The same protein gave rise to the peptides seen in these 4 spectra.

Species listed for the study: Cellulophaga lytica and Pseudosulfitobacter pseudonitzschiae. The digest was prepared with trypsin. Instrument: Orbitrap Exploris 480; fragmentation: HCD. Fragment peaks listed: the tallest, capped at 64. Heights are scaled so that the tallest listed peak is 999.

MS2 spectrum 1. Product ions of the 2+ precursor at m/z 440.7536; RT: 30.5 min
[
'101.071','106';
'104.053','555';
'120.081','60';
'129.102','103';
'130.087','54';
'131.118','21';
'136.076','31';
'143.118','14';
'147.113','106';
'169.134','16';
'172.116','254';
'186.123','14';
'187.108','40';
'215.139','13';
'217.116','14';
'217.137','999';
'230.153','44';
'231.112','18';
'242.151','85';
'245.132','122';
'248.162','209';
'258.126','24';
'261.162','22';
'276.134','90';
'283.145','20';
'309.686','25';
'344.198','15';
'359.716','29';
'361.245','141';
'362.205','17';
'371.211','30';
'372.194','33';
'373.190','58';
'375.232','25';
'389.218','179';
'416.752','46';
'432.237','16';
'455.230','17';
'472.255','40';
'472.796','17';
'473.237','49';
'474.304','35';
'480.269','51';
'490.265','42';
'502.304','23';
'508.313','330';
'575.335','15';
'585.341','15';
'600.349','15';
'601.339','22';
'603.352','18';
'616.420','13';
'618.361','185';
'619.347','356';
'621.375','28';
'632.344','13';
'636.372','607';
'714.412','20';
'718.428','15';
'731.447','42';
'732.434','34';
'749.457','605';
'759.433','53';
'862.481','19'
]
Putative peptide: MLQFLTK
How sure: near certain
Identified fragments: 217.137 a2; 636.372 y5; 749.457 y6; 104.053 imm M; 619.347 y5-NH3; 508.313 y4; 248.162 y2; 618.361 y5-H2O; 389.218 internal-LQF; 361.245 y3; 245.132 b2; 101.071 imm Q; 147.113 y1; 129.102 y1-H2O; 276.134 internal-QF; 242.151 internal-LQ; 120.081 imm F; 373.190 b3; 130.087 y1-NH3; 230.153 y2-H2O; 490.265 internal-QFLT; 731.447 y6-H2O; 732.434 y6-NH3; 309.686 y5-H2O²⁺; 375.232 y6²⁺; 502.304 internal-LQFL; 261.162 internal-FL; 362.205 internal-FLT; 432.237 prec-NH3²⁺; 344.198 internal-FLT-H2O; 215.139 internal-LT

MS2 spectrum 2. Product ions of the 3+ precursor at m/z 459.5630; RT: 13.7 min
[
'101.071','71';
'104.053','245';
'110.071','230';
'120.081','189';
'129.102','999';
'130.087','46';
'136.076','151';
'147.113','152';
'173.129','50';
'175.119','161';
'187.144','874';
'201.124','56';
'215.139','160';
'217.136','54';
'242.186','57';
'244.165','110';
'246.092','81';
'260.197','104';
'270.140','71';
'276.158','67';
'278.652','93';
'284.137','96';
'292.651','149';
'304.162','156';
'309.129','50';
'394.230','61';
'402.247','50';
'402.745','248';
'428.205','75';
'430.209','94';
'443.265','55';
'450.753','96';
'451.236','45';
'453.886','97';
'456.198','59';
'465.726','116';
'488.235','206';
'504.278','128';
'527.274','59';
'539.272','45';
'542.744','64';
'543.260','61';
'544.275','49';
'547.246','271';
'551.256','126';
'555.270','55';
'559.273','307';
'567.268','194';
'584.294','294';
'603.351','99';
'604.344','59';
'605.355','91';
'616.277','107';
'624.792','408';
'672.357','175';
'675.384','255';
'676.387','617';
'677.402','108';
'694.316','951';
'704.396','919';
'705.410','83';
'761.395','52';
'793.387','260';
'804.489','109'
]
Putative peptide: KFGNHVFNEER
How sure: near certain
Identified fragments: 694.316 y5; 624.792 y10²⁺; 584.294 b5; 547.246 y4; 793.387 y6; 110.071 imm H; 567.268 b5-NH3; 120.081 imm F; 175.119 y1; 304.162 y2; 292.651 b5²⁺; 551.256 y9²⁺; 465.726 y7²⁺; 616.277 y10-NH3²⁺; 453.886 prec-NH3³⁺; 284.137 b5-NH3²⁺; 430.209 b4-NH3; 542.744 y9-NH3²⁺; 456.198 internal-FGNH; 309.129 internal-GNH

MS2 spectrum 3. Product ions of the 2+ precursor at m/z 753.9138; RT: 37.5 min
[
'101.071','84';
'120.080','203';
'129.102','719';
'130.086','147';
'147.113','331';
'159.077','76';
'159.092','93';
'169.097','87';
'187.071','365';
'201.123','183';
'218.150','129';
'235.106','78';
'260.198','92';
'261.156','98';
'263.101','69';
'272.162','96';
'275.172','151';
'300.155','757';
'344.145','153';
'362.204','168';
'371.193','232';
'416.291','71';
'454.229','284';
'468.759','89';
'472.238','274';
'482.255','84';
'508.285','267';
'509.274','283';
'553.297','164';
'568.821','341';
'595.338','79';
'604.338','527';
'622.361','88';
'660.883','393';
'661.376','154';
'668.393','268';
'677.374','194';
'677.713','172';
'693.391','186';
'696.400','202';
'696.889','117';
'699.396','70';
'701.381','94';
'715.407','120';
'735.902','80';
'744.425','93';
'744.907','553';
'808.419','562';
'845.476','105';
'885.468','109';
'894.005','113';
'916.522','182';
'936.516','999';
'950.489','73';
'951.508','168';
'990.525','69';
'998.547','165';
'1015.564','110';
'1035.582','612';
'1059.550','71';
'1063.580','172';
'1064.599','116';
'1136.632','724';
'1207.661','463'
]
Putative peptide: DALATVKDAIFSGAK
How sure: near certain
Identified fragments: 936.516 y9; 300.155 b3; 1136.632 y11; 129.102 y1-H2O; 1035.582 y10; 808.419 y8; 744.907 prec-H2O²⁺; 604.338 y12²⁺; 1207.661 y12; 660.883 y13²⁺; 187.071 b2; 568.821 y11²⁺; 147.113 y1; 454.229 b5-H2O; 509.274 y5; 472.238 b5; 371.193 b4; 120.080 imm F; 696.400 y14²⁺; 693.391 y7; 201.123 y2-NH3; 362.204 y4; 998.547 b10; 553.297 b6-H2O; 275.172 y3; 130.086 y1-NH3; 218.150 y2; 885.468 b9; 272.162 a3; 468.759 y9²⁺; 622.361 y6; 595.338 y12-H2O²⁺; 235.106 internal-FS; 159.077 a2

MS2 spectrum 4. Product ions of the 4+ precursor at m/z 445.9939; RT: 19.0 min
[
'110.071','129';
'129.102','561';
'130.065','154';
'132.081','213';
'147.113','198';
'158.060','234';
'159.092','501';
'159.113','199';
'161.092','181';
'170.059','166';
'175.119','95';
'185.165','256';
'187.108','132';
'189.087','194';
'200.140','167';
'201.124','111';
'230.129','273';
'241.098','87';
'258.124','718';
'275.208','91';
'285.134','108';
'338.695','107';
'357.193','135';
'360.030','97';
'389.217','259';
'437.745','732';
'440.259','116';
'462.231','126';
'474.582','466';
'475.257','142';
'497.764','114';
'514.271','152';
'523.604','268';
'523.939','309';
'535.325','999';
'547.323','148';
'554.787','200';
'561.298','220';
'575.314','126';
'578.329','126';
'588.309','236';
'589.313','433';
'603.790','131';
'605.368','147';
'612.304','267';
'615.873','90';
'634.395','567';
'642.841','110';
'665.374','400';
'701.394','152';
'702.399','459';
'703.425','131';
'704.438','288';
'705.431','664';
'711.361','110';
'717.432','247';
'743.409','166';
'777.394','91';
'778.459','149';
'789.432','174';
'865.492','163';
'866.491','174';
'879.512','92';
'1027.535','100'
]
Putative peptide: VLFHEKPFAHINGSGK
How sure: near certain
Identified fragments: 129.102 y1-H2O; 474.582 y13³⁺; 523.939 y14³⁺ M+1; 523.604 y14³⁺; 185.165 a2; 561.298 y15³⁺; 147.113 y1; 514.271 y10²⁺; 187.108 y2-NH3; 110.071 imm H; 575.314 y6; 462.231 y5; 642.841 y12²⁺; 711.361 y13²⁺; 1027.535 y10
Likely also present: WAVPYKK (2+, m/z 446.26): 258.124 b2; 275.208 y2; 357.193 b3; 535.325 y4; 634.395 y5; 705.431 y6

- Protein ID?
  Glutamine synthetase catalytic region (Celly_2397, F0RH10, Cellulophaga lytica).

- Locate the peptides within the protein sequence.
  KFGNHVFNEER (29-39), MLQFLTK (40-46), DALATVKDAIFSGAK (47-61), VLFHEKPFAHINGSGK (325-340).

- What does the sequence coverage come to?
  7% coverage, from 49 of 728 residues.